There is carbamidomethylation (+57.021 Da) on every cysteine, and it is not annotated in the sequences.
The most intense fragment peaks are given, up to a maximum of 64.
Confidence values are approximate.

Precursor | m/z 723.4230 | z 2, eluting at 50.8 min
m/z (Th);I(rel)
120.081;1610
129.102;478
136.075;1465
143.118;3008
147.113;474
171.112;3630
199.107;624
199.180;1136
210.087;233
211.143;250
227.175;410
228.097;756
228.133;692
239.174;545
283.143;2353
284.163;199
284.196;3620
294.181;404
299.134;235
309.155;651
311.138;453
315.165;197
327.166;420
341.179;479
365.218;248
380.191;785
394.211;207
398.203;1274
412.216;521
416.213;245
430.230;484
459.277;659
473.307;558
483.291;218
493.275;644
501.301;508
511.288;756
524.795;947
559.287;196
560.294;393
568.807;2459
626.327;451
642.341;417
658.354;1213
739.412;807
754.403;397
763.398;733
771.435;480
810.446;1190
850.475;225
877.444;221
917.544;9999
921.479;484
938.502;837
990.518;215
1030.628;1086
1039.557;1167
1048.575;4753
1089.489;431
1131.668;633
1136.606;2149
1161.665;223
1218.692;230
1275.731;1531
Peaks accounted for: 147.113 y1 +K; 473.307 y4 +NVI; 917.544 y8; 459.277 y8^2+; 1030.628 y9 +I; 1131.668 y10 +T; 1275.731 y12 +GS; 171.112 b2 +AV; 228.133 b3 +G; 315.165 b4 +S; 416.213 b5 +T; 129.102 y1-H2O; 398.203 b5-H2O; 511.288 b6-H2O; 143.118 a2; 211.143 internal-IP; 559.287 internal-PSFLN; 658.354 internal-PSFLNV; 120.081 imm. F
Candidates, best first:
* AVGSTIPSFLNVIK (prob. 99%)
Formula: C67H112N16O19
Taxon: Nezara viridula
Precursor neutral mass: 1444.831 Da
Residues the ladder does not order: A1-V2, P7-L10, N11-I13

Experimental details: The biological source of the sample is Nezara viridula. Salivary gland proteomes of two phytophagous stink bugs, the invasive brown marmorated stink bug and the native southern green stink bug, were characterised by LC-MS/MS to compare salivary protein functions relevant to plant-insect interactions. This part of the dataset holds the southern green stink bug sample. Salivary glands from four mature females dissected, crushed and sonicated in extraction buffer; reduced, alkylated, cleaned up with a 2D Clean-Up Kit, digested in solution with trypsin; LC-MS/MS on Q Exactive Plus, positive ion mode. Conditions of this sample: material: salivary glands; sex and stage: mature female; extract: soluble protein extract, trypsin digest. The digestion used trypsin. Run on Q Exactive Plus.